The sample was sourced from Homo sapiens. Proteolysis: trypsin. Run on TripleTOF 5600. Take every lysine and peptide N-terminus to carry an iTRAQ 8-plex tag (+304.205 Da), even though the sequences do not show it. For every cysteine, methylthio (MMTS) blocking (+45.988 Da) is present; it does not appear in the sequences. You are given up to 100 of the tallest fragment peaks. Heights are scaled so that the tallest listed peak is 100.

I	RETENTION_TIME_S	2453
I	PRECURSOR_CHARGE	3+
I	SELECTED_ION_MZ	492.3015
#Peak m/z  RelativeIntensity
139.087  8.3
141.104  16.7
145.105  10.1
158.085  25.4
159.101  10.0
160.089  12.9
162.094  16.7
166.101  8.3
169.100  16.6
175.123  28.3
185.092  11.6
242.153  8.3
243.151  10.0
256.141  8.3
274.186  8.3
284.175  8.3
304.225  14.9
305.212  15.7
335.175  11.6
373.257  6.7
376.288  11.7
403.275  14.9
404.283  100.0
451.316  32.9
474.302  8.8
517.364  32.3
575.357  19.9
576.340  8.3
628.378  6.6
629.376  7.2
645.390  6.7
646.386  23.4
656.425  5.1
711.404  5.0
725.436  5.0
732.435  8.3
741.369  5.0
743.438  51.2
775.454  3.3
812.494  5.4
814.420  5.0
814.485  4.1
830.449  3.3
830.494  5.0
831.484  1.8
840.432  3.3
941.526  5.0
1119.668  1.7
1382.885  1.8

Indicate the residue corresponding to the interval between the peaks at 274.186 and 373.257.
The distance between the peaks is 99.071, which fits the residue mass of valine (V), 99.068.

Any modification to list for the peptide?
No, none.

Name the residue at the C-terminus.
R (arginine).

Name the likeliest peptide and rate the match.
VLQSPATTVVR
Confidence in the match: 99%

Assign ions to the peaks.
185.092 -> int(SP), 274.186 -> y2, 305.212 -> whole tag, 373.257 -> y3, 376.288 -> a1, 404.283 -> b1, 474.302 -> y4, 517.364 -> b2, 628.378 -> y6-H2O, 646.386 -> y6, 743.438 -> y7

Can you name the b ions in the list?
b1 and b2.

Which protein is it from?
Polyribonucleotide nucleotidyltransferase 1, mitochondrial (PNPT1, Q8TCS8), residues 751 to 761.